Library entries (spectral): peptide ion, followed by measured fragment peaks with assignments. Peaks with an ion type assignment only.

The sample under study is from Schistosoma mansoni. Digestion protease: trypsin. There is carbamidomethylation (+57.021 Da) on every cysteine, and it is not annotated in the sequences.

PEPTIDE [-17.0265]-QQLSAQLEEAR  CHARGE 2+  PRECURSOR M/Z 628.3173
903.453 100.0 <y8>;
816.421 68.6 <y7>;
617.327 66.3 <y5>;
745.384 57.9 <y6>;
240.098 52.3 <b2>;
504.241 31.9 <y4>;
422.203 30.7 <b4-H2O>;
246.156 28.3 <y2>;
728.359 22.3 <y6-NH3>;
353.182 20.4 <b3>;
375.198 19.2 <y3>;
175.119 17.1 <y1>;
727.373 14.3 <y6-H2O>;
493.240 12.1 <b5-H2O>;
325.186 10.4 <a3>;
173.128 10.2 <internal LS-CO>;
1016.538 9.2 <y9>;
440.213 8.9 <b4>;
212.103 8.8 <a2>;
201.123 7.8 <internal LS>;
886.432 5.9 <y8-NH3>;
101.071 4.7 <imm. Q>;
183.113 4.7 <internal LS-H2O>;
287.135 4.6 <internal SAQ>;
159.076 4.6 <internal SA>;
885.441 4.6 <y8-H2O>;
131.082 3.1 <internal SA-CO>;
400.220 2.7 <internal QLSA>;
511.253 2.7 <b5>;
486.230 2.5 <y4-H2O>;
229.130 2.5 <y2-NH3>;
200.103 1.8 <internal AQ>;
752.390 1.8 <b7>;
412.219 1.2 <a4>;
223.072 1.0 <b2-NH3>
Confidence: 99%

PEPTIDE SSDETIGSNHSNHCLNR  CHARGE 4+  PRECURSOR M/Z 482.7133
900.410 100.0 <y7>;
147.076 63.8 <a2>;
1295.562 59.8 <y11>;
217.082 58.5 <internal DE-CO>;
245.077 47.6 <internal DE>;
175.119 43.5 <y1>;
562.274 43.1 <y4>;
175.071 37.2 <b2>;
813.376 36.7 <y6>;
157.061 34.4 <b2-H2O>;
699.334 33.0 <y5>;
328.114 28.2 <internal DET-H2O>;
402.246 20.2 <y3>;
289.162 19.2 <y2>;
1037.466 18.6 <y8>;
346.125 17.6 <internal DET>;
203.066 17.0 <internal SD>;
272.087 15.5 <b3-H2O>;
213.087 14.3 <internal ET-H2O>;
639.774 8.4 <y11-NH3++>;
396.162 7.3 <internal GSNH>;
252.109 7.1 <internal NH>;
231.097 7.1 <internal ET>;
290.099 6.7 <b3>
Confidence: 99%